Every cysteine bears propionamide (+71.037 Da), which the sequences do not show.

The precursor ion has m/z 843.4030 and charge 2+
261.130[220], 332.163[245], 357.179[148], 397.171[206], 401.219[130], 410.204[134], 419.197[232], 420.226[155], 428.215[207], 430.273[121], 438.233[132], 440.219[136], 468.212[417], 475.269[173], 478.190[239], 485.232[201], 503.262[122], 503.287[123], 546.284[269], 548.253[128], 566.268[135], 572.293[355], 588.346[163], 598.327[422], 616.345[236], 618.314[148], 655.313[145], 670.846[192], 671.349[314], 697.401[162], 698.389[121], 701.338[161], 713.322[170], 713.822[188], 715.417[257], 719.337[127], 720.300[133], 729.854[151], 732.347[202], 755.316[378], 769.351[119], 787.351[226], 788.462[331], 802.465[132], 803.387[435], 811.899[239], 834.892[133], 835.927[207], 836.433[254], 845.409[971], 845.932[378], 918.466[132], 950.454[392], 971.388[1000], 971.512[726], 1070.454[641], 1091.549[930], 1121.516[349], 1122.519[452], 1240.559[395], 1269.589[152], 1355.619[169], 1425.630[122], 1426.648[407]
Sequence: LFGQGLVSECNYER
Assignment confidence: high, 90%
Close rivals: none
Modified residues: only the fixed ones
Formula: C73H112N20O24S
Calculated mass: 1684.7879 Da
Backbone bonds with an ion: 6 of 13
Observed mass: 1684.791 Da
Stretches of unproven order: L1-F2, G3-Q4, S8-E9, C10-R14
Peak assignments: 971.39 [y(7)], 1070.45 [y(8)], 598.33 [b(6)-18], 1240.56 [y(10)], 755.32 [y(5)], 715.42 [b(7)], 616.35 [b(6)], 713.82 [y(12)(2+) isotope], 475.27 [a(5)], 713.32 [y(12)(2+)], 588.35 [a(6)], 697.40 [b(7)-18], 834.89 [parent-17(2+)], 1425.63 [y(12)], 503.26 [b(5)], 698.39 [b(7)-17]

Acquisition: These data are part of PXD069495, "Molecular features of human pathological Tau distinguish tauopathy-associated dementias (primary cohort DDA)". Species of origin: Homo sapiens. Recorded for this sample: material: cerebral cortex; clinical group: chronic traumatic encephalopathy; extract: sarkosyl-insoluble fraction. Digestion enzyme: trypsin. Spectra from timsTOF Pro.